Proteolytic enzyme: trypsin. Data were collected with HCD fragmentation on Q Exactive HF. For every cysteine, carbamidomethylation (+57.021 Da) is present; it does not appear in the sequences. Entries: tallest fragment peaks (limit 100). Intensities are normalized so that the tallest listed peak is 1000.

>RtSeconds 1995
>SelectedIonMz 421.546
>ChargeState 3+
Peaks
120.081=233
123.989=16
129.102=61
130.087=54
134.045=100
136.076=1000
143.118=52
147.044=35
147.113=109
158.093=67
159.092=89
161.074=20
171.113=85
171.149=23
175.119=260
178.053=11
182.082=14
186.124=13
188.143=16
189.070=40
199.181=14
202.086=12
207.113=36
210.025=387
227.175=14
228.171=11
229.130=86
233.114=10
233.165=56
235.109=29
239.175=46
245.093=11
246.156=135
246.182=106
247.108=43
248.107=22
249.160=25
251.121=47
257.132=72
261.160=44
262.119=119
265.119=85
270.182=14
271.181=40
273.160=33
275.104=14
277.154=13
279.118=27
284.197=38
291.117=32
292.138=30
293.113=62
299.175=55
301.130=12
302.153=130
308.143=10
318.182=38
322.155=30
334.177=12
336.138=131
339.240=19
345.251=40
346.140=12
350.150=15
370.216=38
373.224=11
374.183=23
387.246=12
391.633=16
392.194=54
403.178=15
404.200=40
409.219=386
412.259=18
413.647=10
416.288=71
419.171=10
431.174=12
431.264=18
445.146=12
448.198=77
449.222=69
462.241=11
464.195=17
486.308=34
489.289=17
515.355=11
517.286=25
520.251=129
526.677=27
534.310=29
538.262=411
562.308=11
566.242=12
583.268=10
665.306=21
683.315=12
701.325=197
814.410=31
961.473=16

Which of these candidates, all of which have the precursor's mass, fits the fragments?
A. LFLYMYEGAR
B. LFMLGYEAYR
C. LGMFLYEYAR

Candidate C: LGMFLYEYAR.

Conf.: 99%
Assigned peaks:
136.076	imm(Y)
538.262	y(4)
409.219	y(3)
175.119	y(1)
120.081	imm(F)
701.325	y(5)
246.156	y(2)
336.138	internal GMF
302.153	b(3)
520.251	y(4)-H2O
229.130	y(2)-NH3
265.119	internal YE-CO
171.113	b(2)
449.222	b(4)
158.093	y(1)-NH3
293.113	internal YE
233.165	internal FL-CO
392.194	y(3)-NH3
143.118	a(2)
251.121	internal MF-CO
261.160	internal FL
189.070	internal GM
207.113	internal YA-CO
814.410	y(6)
534.310	a(5)
235.109	internal YA
279.118	internal MF
249.160	internal LY-CO
161.074	internal GM-CO
961.473	y(7)
275.104	internal YE-H2O
277.154	internal LY
683.315	y(5)-H2O
562.308	b(5)